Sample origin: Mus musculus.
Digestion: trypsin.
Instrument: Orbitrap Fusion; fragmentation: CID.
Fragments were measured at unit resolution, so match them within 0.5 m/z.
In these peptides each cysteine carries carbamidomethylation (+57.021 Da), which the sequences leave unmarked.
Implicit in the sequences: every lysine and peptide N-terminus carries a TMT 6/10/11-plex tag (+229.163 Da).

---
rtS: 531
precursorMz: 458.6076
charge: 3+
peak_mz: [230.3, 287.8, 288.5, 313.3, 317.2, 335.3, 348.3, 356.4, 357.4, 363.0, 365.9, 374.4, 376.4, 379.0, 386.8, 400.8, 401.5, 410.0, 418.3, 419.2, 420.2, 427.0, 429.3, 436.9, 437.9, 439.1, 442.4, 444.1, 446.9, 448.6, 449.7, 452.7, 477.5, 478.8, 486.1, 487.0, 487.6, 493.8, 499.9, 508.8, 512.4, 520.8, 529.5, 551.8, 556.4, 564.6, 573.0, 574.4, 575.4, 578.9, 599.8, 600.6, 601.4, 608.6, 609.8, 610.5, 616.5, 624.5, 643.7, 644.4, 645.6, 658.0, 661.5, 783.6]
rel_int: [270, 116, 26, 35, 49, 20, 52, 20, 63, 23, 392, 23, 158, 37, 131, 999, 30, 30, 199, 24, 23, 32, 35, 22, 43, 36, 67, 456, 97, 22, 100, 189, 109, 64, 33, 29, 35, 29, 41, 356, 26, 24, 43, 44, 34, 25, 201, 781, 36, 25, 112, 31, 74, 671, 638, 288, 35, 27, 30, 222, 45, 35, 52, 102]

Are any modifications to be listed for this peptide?
No reportable modification.

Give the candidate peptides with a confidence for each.
STPERPTK
Probability correct: 0.99

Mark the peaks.
287.8 [y3(2+)], 317.2 [b1], 365.9 [y4(2+)], 376.4 [y1], 400.8 [b5(2+)], 418.3 [b2], 419.2 [b2+i], 449.7 [b6(2+)], 452.7 [p-H2O(3+)], 477.5 [y2], 499.9 [b7(2+)], 529.5 [y7(2+)], 556.4 [y3-H2O], 574.4 [y3], 575.4 [y3+i], 644.4 [b4], 645.6 [b4+i]

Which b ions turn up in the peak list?
b1, b2, b4, b5, b6 and b7.

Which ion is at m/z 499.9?
The m/z 499.9 peak is b7(2+), meaning the first 7 residues (STPERPT), charge 2+.

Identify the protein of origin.
TRIO and F-actin-binding protein (Triobp, Q99KW3), residues 1614 to 1621.

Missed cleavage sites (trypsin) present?
Count: 0.